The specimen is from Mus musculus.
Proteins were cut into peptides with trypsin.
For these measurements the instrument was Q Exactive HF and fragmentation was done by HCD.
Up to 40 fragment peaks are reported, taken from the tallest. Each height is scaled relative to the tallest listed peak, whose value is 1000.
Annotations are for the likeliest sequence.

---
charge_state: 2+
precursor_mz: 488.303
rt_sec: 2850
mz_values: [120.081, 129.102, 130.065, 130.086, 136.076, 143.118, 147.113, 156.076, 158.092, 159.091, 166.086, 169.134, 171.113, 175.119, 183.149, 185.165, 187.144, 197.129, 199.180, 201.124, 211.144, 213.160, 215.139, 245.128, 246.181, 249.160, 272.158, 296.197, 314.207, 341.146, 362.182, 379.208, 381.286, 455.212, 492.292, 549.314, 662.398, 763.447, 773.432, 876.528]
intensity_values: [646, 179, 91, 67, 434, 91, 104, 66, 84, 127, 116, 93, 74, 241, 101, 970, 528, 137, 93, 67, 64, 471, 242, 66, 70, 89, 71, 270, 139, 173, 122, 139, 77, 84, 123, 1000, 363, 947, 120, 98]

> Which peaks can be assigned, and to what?
imm. F (120.081); int. IG-28 (143.118); y(1)-17 (158.092); int. IG (171.113); y(1) (175.119); a(2) (185.165); int. LT-28 (187.144); int. LT-18 (197.129); b(2) (213.160); int. LT (215.139); int. TIG (272.158); b(3)-18 (296.197); b(3) (314.207); y(3)-17 (362.182); y(3) (379.208); y(4) (492.292); y(5) (549.314); y(6) (662.398); y(7) (763.447); y(8) (876.528)

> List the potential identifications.
VLTIGLFGR
Probability: 99%